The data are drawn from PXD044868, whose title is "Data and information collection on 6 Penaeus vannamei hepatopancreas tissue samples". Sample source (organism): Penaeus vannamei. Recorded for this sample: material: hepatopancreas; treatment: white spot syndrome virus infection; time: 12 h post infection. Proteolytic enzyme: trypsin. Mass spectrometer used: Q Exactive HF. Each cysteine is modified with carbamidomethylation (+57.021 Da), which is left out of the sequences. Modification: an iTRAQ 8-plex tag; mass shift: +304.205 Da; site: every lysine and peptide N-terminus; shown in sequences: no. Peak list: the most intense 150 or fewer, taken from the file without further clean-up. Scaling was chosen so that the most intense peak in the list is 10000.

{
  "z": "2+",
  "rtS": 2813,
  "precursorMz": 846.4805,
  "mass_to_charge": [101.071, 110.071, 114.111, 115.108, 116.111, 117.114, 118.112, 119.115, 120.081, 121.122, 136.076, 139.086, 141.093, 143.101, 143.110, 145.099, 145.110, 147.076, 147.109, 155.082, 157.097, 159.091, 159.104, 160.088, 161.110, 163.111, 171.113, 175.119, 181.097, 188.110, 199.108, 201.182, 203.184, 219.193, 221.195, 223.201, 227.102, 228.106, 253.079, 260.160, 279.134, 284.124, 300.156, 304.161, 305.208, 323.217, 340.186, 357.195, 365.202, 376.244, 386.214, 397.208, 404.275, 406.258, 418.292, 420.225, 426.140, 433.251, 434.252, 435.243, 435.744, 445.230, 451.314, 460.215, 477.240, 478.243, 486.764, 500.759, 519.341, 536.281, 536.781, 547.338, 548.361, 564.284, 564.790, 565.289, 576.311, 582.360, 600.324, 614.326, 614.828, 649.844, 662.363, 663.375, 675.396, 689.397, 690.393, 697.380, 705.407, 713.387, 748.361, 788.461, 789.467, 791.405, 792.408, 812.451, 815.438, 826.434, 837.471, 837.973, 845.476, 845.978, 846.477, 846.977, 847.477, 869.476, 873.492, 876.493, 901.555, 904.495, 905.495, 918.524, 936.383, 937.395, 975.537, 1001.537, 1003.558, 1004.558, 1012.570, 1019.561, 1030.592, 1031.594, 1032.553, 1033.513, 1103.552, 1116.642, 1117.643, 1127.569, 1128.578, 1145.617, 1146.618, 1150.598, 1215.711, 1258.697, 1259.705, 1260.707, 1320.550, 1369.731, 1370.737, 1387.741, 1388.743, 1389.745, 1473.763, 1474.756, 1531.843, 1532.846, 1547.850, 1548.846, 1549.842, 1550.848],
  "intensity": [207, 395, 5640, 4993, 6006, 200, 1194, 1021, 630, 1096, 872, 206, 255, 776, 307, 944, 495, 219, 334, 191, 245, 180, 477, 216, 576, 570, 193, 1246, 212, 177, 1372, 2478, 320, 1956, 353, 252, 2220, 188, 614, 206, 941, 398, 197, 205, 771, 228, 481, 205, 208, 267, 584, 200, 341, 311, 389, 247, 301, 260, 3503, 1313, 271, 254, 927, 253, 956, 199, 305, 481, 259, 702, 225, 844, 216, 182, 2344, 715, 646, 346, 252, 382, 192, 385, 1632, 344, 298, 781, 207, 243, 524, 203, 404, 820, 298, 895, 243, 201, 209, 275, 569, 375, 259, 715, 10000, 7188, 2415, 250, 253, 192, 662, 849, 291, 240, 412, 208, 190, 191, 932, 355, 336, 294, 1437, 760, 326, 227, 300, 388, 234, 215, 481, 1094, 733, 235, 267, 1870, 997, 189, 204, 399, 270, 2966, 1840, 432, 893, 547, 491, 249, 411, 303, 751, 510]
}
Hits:
- EIDEIVLVGGSTR (very high)
PTMs: only the fixed ones
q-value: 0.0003
Precursor neutral mass: 1690.946 Da
Stretches of unproven order: G10-T12
Assignments: 846.477 = p²⁺, 846.977 = p²⁺ 13C, 116.111 = tag reporter, 114.111 = tag reporter, 115.108 = tag reporter, 434.252 = b1, 847.477 = p²⁺ 13C2, 564.790 = y11-NH3²⁺, 1258.697 = y12, 662.363 = b3, 1030.592 = y10, 175.119 = y1, 118.112 = tag reporter, 121.122 = tag reporter, 1145.617 = y11, 119.115 = tag reporter, 1259.705 = y12 13C, 477.240 = y5, 1003.558 = b6, 791.405 = b4, 904.495 = b5, 547.338 = b2, 788.461 = y8, 689.397 = y7, 1031.594 = y10 13C, 1146.618 = y11 13C, 565.289 = y11-NH3²⁺ 13C, 901.555 = y9, 576.311 = y6, 386.214 = y8-NH3²⁺, 837.471 = p-H2O²⁺, 1128.578 = y11-NH3, 1116.642 = b7, 837.973 = p-H2O²⁺ 13C, 1004.558 = b6 13C, 1012.570 = y10-H2O, 406.258 = a1, 789.467 = y8 13C, 905.495 = b5 13C, 1215.711 = b8, 519.341 = a2, 460.215 = y5-NH3, 420.225 = y4, 792.408 = b4 13C, 1117.643 = b7 13C, 117.114 = tag reporter, 478.243 = y5 13C, 876.493 = a5, 1260.707 = y12 13C2
Apparently also in the isolation window: VHGDVGMAGVAIDSVEDMK (3+), giving 451.314 = y1, 582.360 = y2, 697.380 = y3, 713.387 = b4, 812.451 = b5, 869.476 = b6